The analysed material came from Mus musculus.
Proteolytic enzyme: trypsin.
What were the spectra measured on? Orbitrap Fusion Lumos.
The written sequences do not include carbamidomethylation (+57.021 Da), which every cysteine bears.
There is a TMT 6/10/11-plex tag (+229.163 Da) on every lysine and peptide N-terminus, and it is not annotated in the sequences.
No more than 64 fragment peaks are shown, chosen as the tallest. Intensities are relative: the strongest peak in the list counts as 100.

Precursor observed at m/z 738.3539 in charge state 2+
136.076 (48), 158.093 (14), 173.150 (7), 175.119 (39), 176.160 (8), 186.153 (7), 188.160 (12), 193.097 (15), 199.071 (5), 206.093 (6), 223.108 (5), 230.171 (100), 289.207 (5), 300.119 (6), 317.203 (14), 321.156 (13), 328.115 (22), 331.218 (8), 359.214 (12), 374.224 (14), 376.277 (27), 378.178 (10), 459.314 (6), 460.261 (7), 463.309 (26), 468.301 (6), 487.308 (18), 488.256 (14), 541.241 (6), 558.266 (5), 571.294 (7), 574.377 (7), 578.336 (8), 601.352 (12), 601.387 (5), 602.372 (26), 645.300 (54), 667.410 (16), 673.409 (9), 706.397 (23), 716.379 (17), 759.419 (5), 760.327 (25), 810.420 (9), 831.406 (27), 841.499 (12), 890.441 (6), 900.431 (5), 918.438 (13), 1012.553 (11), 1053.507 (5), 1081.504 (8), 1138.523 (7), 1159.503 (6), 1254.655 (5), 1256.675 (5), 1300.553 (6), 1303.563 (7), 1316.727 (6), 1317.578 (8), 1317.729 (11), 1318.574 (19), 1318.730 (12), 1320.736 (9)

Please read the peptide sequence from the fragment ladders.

Precursor at m/z 738.3539 and 2+, hence neutral mass 1474.693 Da.

The y ions, taken from the C-terminus, build up from water plus a proton (19.018):
y1 175.119: +156.101 = R
y 558.266: +383.147 = an open gap
y 645.300: +87.034 = S
y 760.327: +115.027 = D
y 1159.503: +399.176 = an open gap
From the last y ion to the whole peptide (MH+): 316.20 = S with the terminal +229.16

From a start of one proton (1.007), the b ions read from the N-terminal end:
b1 317.203: +316.196 = S with the terminal +229.16
b2 374.224: +57.021 = G
b3 487.308: +113.084 = L/I
b4 601.352: +114.044 = N
b5 716.379: +115.027 = D
b6 831.406: +115.027 = D
b7 918.438: +87.032 = S
b8 1081.504: +163.066 = Y
b9 1138.523: +57.019 = G
Delta (MH+ - H2O - last b): 319.17 = a gap that could be R + Y

b 1138.523 plus y 175.119 differs from the neutral mass plus two protons by 163.07 = Y

Peptide: SGLNDDSYGYR | calculated mass: 1474.689 Da. Telling L from I takes more than these masses.

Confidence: 99%
Ions assigned: 136.076 Y immonium | 158.093 y(1)-NH3 | 175.119 y(1) | 230.171 cleaved tag | 289.207 a(1) | 317.203 b(1) | 321.156 y(2)-NH3 | 374.224 b(2) | 378.178 y(3)-NH3 | 459.314 a(3) | 487.308 b(3) | 541.241 y(4)-NH3 | 558.266 y(4) | 601.352 b(4) | 645.300 y(5) | 716.379 b(5) | 760.327 y(6) | 831.406 b(6) | 890.441 a(7) | 900.431 b(7)-H2O | 918.438 b(7) | 1053.507 a(8) | 1081.504 b(8) | 1138.523 b(9) | 1159.503 y(10)